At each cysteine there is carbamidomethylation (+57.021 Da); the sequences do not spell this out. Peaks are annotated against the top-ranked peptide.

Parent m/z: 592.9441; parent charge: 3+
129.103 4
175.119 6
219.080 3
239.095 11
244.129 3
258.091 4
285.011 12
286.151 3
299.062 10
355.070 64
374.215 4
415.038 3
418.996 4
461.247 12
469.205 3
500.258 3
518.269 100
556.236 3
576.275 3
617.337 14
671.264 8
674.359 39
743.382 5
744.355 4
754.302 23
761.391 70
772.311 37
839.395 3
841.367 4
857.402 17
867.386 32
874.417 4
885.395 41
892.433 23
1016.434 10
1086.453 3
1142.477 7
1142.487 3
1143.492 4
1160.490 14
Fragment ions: y1+ = 175.12, y3+ = 374.22, y4+ = 461.25, y5+ = 518.27, y6+ = 617.34, y7+ = 674.36, y8+ = 761.39, y9+ = 892.43, b4+ = 469.21, b5+ = 556.24, b6+ = 671.26, b7+ = 772.31, b8+ = 885.40, b9+ = 1016.43, b11+ = 1160.49, y2-NH3+ = 286.15, y5-H2O+ = 500.26, y8-H2O+ = 743.38, y9-H2O+ = 874.42, b7-H2O+ = 754.30, b8-H2O+ = 867.39, b11-H2O+ = 1142.48, a8+ = 857.40, int(MS) = 219.08, int(SGV) = 244.13
Candidate: TETHSDTIMSGVGSAQR
Conf.: 0.99
Mods: none | Formula: C70H117N23O29S | Calculated monoisotopic mass: 1775.8108 Da | Mass error: -0.2 ppm | Share of listed intensity explained: 78% | Backbone bonds with an ion: 12 of 16 | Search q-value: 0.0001 | Precursor neutral mass: 1775.810 Da

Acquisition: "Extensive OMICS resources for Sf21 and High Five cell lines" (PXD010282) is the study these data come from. The study covers Spodoptera frugiperda and Trichoplusia ni. Recorded for this sample: strain: High Five; material: cells; extract: tryptic peptides, high pH reversed-phase prefractionated; method: MaxQuant Andromeda peak list, HCD FTMS. The sample was digested using trypsin. The peak lists were processed by MaxQuant, which moves fragments of known charge to their 1+ m/z.